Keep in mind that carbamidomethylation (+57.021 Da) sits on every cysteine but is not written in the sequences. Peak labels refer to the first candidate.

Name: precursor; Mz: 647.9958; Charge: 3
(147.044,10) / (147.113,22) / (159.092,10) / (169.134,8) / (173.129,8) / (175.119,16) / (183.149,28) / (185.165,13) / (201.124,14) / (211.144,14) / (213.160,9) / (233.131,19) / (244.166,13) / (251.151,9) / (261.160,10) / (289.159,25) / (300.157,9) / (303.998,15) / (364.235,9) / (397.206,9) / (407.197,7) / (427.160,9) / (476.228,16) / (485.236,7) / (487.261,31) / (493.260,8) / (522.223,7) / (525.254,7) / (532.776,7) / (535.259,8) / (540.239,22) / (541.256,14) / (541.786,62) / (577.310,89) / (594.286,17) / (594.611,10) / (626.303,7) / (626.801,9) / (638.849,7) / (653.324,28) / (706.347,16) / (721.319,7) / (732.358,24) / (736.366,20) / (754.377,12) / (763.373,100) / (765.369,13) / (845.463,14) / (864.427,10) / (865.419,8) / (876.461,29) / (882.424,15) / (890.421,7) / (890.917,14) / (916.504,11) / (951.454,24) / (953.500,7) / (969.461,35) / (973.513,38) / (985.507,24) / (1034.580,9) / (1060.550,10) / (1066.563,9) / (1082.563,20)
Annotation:
- 175.119: y1+
- 577.310: y5+
- 289.159: y5++
- 706.347: y6+
- 763.373: y7+
- 876.461: y8+
- 973.513: y9+
- 487.261: y9++
- 1060.550: y10+
- 427.160: b4+
- 540.239: b5+
- 653.324: b6+
- 754.377: b7+
- 882.424: b8+
- 969.461: b9+
- 485.236: b9++
- 522.223: b5-H2O+
- 736.366: b7-H2O+
- 864.427: b8-H2O+
- 865.419: b8-NH3+
- 951.454: b9-H2O+
- 476.228: b9-H2O++
- 525.254: b10-NH3++
- 183.149: internal PL-CO
- 211.144: internal PL
- 251.151: internal HL
- 300.157: internal LGE
- 364.235: internal HLL
- 397.206: internal PLGE
Matches:
  DSSHLLTQSPLGEPTGFR (0.99)
Mods: none | Molecular formula: C84H132N24O29 | Calculated mass: 1940.9592 Da | Precursor error: +3.3 ppm | Intensity explained: 58% | Bonds covered: 11 of 17 | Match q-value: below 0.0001 | Precursor neutral mass: 1940.966 Da | Stretches of unproven order: D1-H4, P14-F17

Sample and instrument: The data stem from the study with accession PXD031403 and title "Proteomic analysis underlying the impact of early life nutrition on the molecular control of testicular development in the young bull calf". The sample was obtained from Bos taurus. Sample details: material: testes parenchyma. The proteins had been digested by trypsin. Measured on Q Exactive (HCD).